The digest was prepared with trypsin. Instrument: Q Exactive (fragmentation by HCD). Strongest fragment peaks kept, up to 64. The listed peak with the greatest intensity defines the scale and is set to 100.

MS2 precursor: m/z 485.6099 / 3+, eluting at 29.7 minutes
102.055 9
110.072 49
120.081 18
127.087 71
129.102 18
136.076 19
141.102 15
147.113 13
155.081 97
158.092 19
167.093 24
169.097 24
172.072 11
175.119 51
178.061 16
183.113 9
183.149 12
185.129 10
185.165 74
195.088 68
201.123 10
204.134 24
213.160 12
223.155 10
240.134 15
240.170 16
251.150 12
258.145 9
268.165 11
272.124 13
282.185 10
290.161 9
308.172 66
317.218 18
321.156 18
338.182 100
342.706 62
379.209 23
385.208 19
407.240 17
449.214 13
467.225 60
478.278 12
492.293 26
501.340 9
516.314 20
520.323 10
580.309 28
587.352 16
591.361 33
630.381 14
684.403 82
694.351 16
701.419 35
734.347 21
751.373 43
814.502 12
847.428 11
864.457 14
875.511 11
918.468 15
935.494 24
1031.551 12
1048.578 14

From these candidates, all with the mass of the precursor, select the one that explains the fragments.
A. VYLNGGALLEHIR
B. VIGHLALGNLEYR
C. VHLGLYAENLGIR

VIGHLALGNLEYR, candidate B. Looking at matched b and y ions, we get 1 for A, 14 for B and 5 for C.

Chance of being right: 0.99
Peak labels: {"y2": 338.182, "a2": 185.165, "int. GH": 195.088, "int. IGH": 308.172, "y3": 467.225, "y1": 175.119, "imm(H)": 110.072, "y6": 751.373, "b6": 591.361, "y4": 580.309, "int. GH-28": 167.093, "y8": 935.494, "int. GHLA": 379.209, "y6-17": 734.347, "imm(Y)": 136.076, "y1-17": 158.092, "y2-17": 321.156, "b4": 407.240, "y5": 694.351, "y8-17": 918.468, "y7": 864.457, "y9": 1048.578, "y3-18": 449.214, "int. HL": 251.150, "b2": 213.160, "y9-17": 1031.551, "int. GN": 172.072, "y7-17": 847.428, "b9": 875.511, "int. HL-28": 223.155, "b5": 520.323, "int. LA": 185.129, "imm(E)": 102.055}